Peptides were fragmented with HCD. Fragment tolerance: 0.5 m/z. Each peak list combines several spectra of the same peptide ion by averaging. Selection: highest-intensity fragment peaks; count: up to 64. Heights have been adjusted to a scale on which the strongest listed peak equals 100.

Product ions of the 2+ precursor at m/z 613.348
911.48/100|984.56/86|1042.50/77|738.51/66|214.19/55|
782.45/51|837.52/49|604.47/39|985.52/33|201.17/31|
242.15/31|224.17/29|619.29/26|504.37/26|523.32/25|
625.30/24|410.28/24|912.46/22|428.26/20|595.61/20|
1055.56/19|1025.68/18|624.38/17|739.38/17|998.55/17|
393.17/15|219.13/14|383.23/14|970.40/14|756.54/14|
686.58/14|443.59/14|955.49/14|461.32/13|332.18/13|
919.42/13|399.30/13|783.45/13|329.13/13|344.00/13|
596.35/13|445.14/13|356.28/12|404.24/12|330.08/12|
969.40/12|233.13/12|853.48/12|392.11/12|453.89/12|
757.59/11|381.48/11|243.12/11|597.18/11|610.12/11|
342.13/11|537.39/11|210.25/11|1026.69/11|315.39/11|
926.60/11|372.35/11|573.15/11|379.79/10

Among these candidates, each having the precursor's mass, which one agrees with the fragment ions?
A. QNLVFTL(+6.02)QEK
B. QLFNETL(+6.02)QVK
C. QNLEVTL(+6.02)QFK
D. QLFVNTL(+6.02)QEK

The answer is D.

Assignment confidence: 99%
Explained peaks:
  404.24 y3+
  523.32 y4+
  624.38 y5+
  738.51 y6+
  837.52 y7+
  984.56 y8+
  242.15 b2+
  224.17 b2-H2O+
  214.19 a2+
  604.47 parent-H2O++
  739.38 y6+ M+1
  985.52 y8+ M+1